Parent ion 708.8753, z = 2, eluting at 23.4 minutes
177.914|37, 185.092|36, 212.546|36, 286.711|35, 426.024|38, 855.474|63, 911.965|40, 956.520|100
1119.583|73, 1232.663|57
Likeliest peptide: SPLYTGDVVGVGPR
Confidence in the match: 90%
Modifications: none | Molecular formula: C63H101N17O20 | Mass error: -3.4 ppm | Backbone bonds with an ion: 4 of 13 | Protein: tRNA uridine 5-carboxymethylaminomethyl modification enzyme MnmG (mnmG, A0A4P9CBN3) | Protein positions: 262-275 | Precursor neutral mass: 1415.736 Da | Residues whose order the peaks leave open: S1-P2, G6-R14
Annotated peaks:
| m/z | ion |
|---|---|
| 855.474 | y9 |
| 956.520 | y10 |
| 1119.583 | y11 |
| 1232.663 | y12 |
| 185.092 | b2 |

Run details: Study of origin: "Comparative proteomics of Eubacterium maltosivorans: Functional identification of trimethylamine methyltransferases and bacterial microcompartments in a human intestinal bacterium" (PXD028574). Material from Eubacterium maltosivorans was analysed. Sample details: material: cells; medium: basal medium with 2.5 g/L peptone and 2.5 g/L yeast extract; treatment: carnitine; dose: 20 mM; time: late exponential phase. The protease here was trypsin. The spectra come from Orbitrap Exploris 480, and fragmentation was by HCD.